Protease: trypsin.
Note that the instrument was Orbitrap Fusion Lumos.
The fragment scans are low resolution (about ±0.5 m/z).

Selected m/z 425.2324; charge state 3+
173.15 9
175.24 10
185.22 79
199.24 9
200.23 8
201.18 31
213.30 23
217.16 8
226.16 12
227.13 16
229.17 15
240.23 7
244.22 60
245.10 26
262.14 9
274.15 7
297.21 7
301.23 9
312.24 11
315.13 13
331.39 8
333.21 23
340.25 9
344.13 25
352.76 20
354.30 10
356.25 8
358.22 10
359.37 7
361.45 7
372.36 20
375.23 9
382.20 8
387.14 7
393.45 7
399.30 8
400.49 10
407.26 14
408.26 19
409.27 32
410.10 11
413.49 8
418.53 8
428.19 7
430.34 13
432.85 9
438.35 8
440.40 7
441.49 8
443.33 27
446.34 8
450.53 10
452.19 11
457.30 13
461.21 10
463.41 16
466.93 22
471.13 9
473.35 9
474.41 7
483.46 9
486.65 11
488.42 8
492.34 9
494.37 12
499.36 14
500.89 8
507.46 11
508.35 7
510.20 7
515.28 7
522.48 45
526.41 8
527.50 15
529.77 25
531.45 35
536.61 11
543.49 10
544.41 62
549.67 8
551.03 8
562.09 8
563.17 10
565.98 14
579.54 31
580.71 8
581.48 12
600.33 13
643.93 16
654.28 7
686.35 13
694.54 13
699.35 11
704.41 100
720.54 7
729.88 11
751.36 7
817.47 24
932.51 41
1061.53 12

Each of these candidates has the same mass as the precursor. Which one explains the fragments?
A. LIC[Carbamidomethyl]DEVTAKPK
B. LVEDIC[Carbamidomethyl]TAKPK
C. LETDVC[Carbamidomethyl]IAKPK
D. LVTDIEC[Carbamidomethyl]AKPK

LVEDIC[Carbamidomethyl]TAKPK, choice B. Matches (b and y ions) = 9 for A, 17 for B, 8 for C and 8 for D.

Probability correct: 99%
Fragment assignments: [(704.41, "y6"), (185.22, "a2"), (544.41, "y5"), (244.22, "y2"), (522.48, "y9-H2O++"), (932.51, "y8"), (531.45, "y9++"), (409.27, "y7++"), (443.33, "y4"), (817.47, "y7"), (213.30, "b2"), (466.93, "y8++"), (352.76, "y6++"), (372.36, "y3"), (227.13, "y2-NH3"), (457.30, "b4"), (226.16, "y2-H2O"), (1061.53, "y9"), (354.30, "y3-H2O"), (526.41, "y5-H2O")]